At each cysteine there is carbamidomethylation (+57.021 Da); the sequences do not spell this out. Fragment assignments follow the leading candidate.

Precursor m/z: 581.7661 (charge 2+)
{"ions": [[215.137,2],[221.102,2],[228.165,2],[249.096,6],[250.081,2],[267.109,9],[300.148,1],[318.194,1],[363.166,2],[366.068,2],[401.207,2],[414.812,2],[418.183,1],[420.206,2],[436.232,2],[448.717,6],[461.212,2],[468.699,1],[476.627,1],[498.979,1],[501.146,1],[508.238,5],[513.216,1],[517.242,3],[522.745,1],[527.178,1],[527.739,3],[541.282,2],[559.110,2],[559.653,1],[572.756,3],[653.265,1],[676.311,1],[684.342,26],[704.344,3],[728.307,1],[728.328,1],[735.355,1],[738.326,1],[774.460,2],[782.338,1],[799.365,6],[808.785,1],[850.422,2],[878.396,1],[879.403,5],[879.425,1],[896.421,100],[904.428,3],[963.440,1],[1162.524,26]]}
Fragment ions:
436.23,y3
684.34,y5
799.37,y6
896.42,y7
448.72,y7^2+
517.24,y8^2+
267.11,b2
782.34,y6-NH3
878.40,y7-H2O
879.40,y7-NH3
508.24,y8-H2O^2+
249.10,b2-H2O
572.76,p-H2O^2+
1162.52,p
363.17,internal-TFN
Best hit: EHPDTFNFR
Probability correct: 99%
Formula: C52H71N15O16; Precursor mass error: -2.3 ppm; Bonds covered: 5 of 8; Protein's organism: Bos taurus; Neutral mass: 1161.518 Da

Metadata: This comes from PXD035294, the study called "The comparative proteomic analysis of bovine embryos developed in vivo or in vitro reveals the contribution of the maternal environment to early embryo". Sample: Bos taurus. Digestion was done with trypsin. Instrument used: timsTOF.